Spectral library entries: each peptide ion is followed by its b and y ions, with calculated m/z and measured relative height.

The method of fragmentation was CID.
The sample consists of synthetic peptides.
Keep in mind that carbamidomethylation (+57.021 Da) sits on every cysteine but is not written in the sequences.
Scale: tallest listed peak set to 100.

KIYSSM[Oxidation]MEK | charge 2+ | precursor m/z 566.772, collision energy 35
242.186 (7) [b2]; 276.155 (1) [y2]; 405.250 (7) [b3]; 446.183 (1) [y7++]; 492.282 (3) [b4]
493.720 (3) [b8++]; 502.725 (4) [y8++]; 554.231 (4) [y4]; 641.263 (8) [y5]; 728.295 (25) [y6]
857.390 (4) [b7]; 891.359 (100) [y7]; 986.432 (9) [b8]; 1004.443 (57) [y8]

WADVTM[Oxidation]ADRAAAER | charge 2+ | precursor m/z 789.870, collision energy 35
258.124 (3) [b2]; 304.162 (3) [y2]; 373.151 (10) [b3]; 375.199 (3) [y3]; 394.704 (1) [y7++]
430.223 (1) [y8++]; 446.236 (5) [y4]; 472.219 (8) [b4]; 503.740 (1) [y9++]; 517.273 (21) [y5]
531.737 (3) [b9++]; 554.264 (6) [y10++]; 567.256 (2) [b10++]; 573.267 (6) [b5]; 602.774 (6) [b11++]
603.798 (100) [y11++]; 638.293 (3) [b12++]; 661.312 (20) [y12++]; 673.374 (78) [y6]; 696.830 (17) [y13++]
702.814 (6) [b13++]; 720.302 (5) [b6]; 859.438 (3) [y8]; 906.366 (27) [b8]; 1062.467 (7) [b9]
1107.521 (2) [y10]; 1133.504 (1) [b10]; 1204.542 (1) [b11]; 1275.579 (6) [b12]; 1404.621 (24) [b13]

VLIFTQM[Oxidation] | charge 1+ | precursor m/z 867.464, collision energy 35
294.112 (16) [y2]; 326.244 (5) [b3]; 395.159 (45) [y3]; 473.312 (10) [b4]; 542.228 (100) [y4]
574.360 (15) [b5]; 655.312 (49) [y5]; 702.419 (98) [b6]; 768.396 (4) [y6]

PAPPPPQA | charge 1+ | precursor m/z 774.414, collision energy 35
412.219 (8) [y4]; 509.272 (4) [y5]; 606.325 (100) [y6]; 685.367 (2) [b7]

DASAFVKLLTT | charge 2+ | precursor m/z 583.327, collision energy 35
187.071 (4) [b2]; 221.113 (29) [y2]; 274.103 (5) [b3]; 334.197 (3) [y3]; 345.140 (11) [b4]
411.260 (4) [y7++]; 416.732 (1) [b8++]; 446.779 (4) [y8++]; 447.281 (9) [y4]; 473.274 (7) [b9++]
490.295 (9) [y9++]; 492.209 (29) [b5]; 523.798 (53) [b10++]; 525.813 (4) [y10++]; 575.376 (45) [y5]
591.277 (16) [b6]; 674.445 (51) [y6]; 719.372 (7) [b7]; 821.513 (64) [y7]; 832.456 (13) [b8]
892.550 (13) [y8]; 945.540 (100) [b9]; 979.582 (11) [y9]; 1046.588 (28) [b10]

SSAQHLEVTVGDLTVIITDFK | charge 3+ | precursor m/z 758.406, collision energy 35
294.181 (12) [y2]; 312.174 (4) [y5++]; 409.208 (32) [y3]; 426.714 (1) [b8++]; 468.774 (13) [y8++]
477.238 (2) [b9++]; 510.256 (46) [y4]; 511.226 (7) [b5]; 525.316 (2) [y9++]; 526.772 (11) [b10++]
555.283 (6) [b11++]; 582.829 (3) [y10++]; 611.340 (3) [y11++]; 612.796 (18) [b12++]; 623.340 (47) [y5]
624.310 (29) [b6]; 660.874 (23) [y12++]; 669.338 (28) [b13++]; 711.398 (36) [y13++]; 719.862 (46) [b14++]
736.424 (100) [y6]; 769.396 (11) [b15++]; 825.938 (45) [b16++]; 835.492 (38) [y7]; 852.421 (12) [b8]
882.481 (51) [b17++]; 933.004 (53) [b18++]; 936.540 (41) [y8]; 950.525 (1) [y17++]; 953.469 (9) [b9]
990.518 (20) [b19++]; 1014.554 (3) [y18++]; 1049.624 (6) [y9]; 1052.537 (7) [b10]; 1064.052 (12) [b20++]
1093.589 (1) [y20++]; 1109.559 (3) [b11]; 1164.651 (5) [y10]; 1221.672 (15) [y11]; 1224.585 (3) [b12]
1337.670 (2) [b13]

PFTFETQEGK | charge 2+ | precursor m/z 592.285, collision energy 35
204.134 (6) [y2]; 245.128 (22) [b2]; 333.177 (3) [y3]; 346.176 (14) [b3]; 461.235 (16) [y4]
470.225 (3) [y8++]; 493.245 (4) [b4]; 543.759 (2) [y9++]; 562.283 (23) [y5]; 622.287 (8) [b5]
691.326 (25) [y6]; 723.335 (3) [b6]; 838.394 (37) [y7]; 851.393 (4) [b7]; 939.442 (100) [y8]
980.436 (8) [b8]; 1037.457 (5) [b9]; 1086.510 (13) [y9]

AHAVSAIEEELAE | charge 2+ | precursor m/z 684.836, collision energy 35
219.098 (8) [y2]; 280.140 (2) [b3]; 332.182 (4) [y3]; 379.209 (3) [b4]; 454.727 (3) [b9++]
461.224 (5) [y4]; 466.241 (3) [b5]; 519.249 (22) [b10++]; 537.278 (8) [b6]; 575.791 (55) [b11++]
590.267 (9) [y5]; 611.309 (100) [b12++]; 649.317 (4) [y12++]; 650.362 (24) [b7]; 719.309 (12) [y6]
779.405 (13) [b8]; 832.393 (4) [y7]; 903.431 (2) [y8]; 908.447 (10) [b9]; 990.463 (4) [y9]
1037.490 (29) [b10]; 1089.531 (2) [y10]; 1150.574 (35) [b11]; 1221.611 (9) [b12]

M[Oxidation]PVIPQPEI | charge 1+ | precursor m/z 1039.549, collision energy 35
344.164 (2) [b3]; 358.197 (38) [y3]; 457.248 (14) [b4]; 486.256 (1) [y4]; 583.309 (100) [y5]
682.359 (20) [b6]; 696.393 (13) [y6]; 795.461 (1) [y7]; 908.455 (12) [b8]

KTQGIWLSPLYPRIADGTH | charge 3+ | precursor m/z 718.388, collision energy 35
230.150 (4) [b2]; 314.146 (20) [y3]; 358.208 (2) [b3]; 415.230 (1) [b4]; 429.173 (3) [y4]
433.728 (5) [y8++]; 500.210 (5) [y5]; 506.285 (3) [b9++]; 515.259 (5) [y9++]; 528.314 (15) [b5]
571.801 (2) [y10++]; 613.294 (2) [y6]; 620.328 (38) [y11++]; 644.358 (2) [b11++]; 663.844 (43) [y12++]
692.885 (9) [b12++]; 769.395 (2) [y7]; 770.935 (3) [b13++]; 813.425 (64) [y14++]; 827.477 (14) [b7]
862.996 (3) [b15++]; 866.448 (32) [y8]; 869.967 (6) [y15++]; 898.478 (28) [y16++]; 914.509 (13) [b8]
920.509 (100) [b16++]; 949.020 (7) [b17++]; 962.507 (11) [y17++]; 999.544 (70) [b18++]; 1011.562 (2) [b9]
1013.031 (50) [y18++]; 1029.511 (9) [y9]; 1124.646 (6) [b10]; 1142.595 (2) [y10]; 1239.648 (17) [y11]
1287.710 (4) [b11]; 1326.680 (10) [y12]; 1439.764 (2) [y13]; 1625.844 (1) [y14]

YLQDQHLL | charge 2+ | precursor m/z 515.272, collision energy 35
245.186 (5) [y2]; 277.155 (40) [b2]; 377.198 (19) [y6++]; 382.245 (8) [y3]; 393.182 (6) [b6++]
405.213 (18) [b3]; 433.740 (9) [y7++]; 449.725 (44) [b7++]; 625.330 (39) [y5]; 648.299 (5) [b5]
753.389 (100) [y6]; 785.358 (8) [b6]; 866.473 (6) [y7]; 898.442 (7) [b7]

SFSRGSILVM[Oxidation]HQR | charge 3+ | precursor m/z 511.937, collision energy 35
175.119 (11) [y1]; 294.140 (28) [y4++]; 303.178 (39) [y2]; 311.651 (22) [b6++]; 343.674 (33) [y5++]
368.193 (17) [b7++]; 400.216 (33) [y6++]; 424.735 (22) [b8++]; 440.236 (83) [y3]; 456.758 (6) [y7++]
474.269 (33) [b9++]; 478.241 (11) [b4]; 500.274 (28) [y8++]; 587.272 (100) [y4]; 616.316 (28) [b11++]
622.294 (39) [b6]; 650.351 (50) [y11++]; 680.346 (33) [b12++]; 686.340 (83) [y5]; 723.885 (6) [y12++]
735.378 (89) [b7]; 799.424 (11) [y6]; 848.462 (94) [b8]; 947.531 (22) [b9]; 1094.566 (6) [b10]